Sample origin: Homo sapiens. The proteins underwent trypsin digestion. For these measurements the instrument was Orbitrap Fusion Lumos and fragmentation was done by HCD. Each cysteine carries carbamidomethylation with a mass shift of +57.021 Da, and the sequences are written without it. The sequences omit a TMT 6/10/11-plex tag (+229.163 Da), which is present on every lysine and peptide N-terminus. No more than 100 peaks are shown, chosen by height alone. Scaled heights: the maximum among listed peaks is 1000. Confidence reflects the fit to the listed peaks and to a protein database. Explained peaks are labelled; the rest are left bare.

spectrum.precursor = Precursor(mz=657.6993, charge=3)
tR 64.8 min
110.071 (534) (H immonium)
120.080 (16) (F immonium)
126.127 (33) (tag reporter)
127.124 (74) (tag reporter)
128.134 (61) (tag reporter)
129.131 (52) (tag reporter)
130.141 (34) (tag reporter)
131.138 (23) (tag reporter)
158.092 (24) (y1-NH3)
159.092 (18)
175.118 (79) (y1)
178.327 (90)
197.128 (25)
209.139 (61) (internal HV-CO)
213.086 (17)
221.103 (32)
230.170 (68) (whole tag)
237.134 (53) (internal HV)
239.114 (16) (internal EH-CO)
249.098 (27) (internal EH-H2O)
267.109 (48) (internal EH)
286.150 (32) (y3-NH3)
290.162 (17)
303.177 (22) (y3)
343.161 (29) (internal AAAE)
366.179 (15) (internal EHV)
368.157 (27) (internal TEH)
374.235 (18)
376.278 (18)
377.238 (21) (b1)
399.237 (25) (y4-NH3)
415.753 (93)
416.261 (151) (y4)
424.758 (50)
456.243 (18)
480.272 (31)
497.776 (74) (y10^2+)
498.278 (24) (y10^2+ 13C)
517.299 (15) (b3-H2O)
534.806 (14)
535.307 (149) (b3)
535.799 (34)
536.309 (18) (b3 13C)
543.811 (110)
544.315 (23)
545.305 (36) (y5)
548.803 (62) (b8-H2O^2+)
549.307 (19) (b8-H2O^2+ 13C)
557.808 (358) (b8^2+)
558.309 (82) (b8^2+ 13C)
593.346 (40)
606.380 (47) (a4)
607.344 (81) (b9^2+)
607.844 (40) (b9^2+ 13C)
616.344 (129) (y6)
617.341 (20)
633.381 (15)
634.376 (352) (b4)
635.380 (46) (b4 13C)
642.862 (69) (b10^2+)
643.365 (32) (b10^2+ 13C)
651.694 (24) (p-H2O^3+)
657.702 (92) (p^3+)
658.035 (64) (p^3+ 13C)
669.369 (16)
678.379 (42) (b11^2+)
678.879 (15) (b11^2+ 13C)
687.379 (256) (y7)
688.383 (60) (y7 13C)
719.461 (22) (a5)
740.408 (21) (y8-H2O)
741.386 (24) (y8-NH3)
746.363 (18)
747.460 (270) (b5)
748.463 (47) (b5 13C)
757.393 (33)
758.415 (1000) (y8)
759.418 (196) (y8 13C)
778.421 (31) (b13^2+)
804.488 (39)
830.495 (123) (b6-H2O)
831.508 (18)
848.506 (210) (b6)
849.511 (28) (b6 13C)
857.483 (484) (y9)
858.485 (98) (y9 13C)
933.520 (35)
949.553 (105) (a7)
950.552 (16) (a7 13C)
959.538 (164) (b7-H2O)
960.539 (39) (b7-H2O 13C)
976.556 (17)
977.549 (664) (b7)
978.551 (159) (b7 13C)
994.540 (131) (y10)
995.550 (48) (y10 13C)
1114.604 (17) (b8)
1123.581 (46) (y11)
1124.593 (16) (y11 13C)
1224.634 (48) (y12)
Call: FGTVLTEHVAAAELGAR, 99%
Elemental formula: C85[13C]4H144N23[15N]O26
Share of listed intensity explained: 90%
Bond coverage: 14 of 16